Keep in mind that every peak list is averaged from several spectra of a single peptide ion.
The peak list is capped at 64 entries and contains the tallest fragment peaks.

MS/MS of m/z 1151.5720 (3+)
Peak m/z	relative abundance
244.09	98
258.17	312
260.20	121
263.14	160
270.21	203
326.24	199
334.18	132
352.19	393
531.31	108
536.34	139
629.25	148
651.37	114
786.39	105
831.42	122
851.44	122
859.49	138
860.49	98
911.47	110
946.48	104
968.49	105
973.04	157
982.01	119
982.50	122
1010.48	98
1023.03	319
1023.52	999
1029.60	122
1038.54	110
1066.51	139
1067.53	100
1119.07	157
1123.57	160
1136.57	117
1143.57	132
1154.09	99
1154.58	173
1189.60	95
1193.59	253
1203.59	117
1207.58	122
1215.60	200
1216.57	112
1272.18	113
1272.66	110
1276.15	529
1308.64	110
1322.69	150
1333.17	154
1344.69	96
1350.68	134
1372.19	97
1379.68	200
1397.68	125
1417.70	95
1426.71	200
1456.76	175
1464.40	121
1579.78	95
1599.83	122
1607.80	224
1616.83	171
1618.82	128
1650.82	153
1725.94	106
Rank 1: VRTAGSSGAN[Deamidated]PFAC[Carbamidomethyl]IAAGIASLWGPAHGGAN[Deamidated]EAALK
Chance of being right: 85%
Other candidates: none of these - 15%
Molecular formula: C150H234N44O48S
Calculated monoisotopic mass: 3451.6943 Da
Explained intensity: 29%
Taxon: Escherichia coli
Assignments:
m/z 260.20: y_2
m/z 531.31: y_5
m/z 831.42: y_9
m/z 968.49: y_10
m/z 1136.57: y_12
m/z 1193.59: y_13
m/z 1379.68: y_14
m/z 1579.78: y_16
m/z 1650.82: y_17
m/z 946.48: y_20^2
m/z 982.01: y_21^2
m/z 1038.54: y_22^2
m/z 1154.09: y_24^2
m/z 1276.15: y_26^2
m/z 1397.68: y_29^2
m/z 1066.51: y_34^3
m/z 1207.58: b_25^2
m/z 244.09: internal GAN[Deamidated]
m/z 982.50: y_21^2 M+1
m/z 1154.58: y_24^2 M+1

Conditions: The sample was prepared from Escherichia coli. Dissociation method: HCD.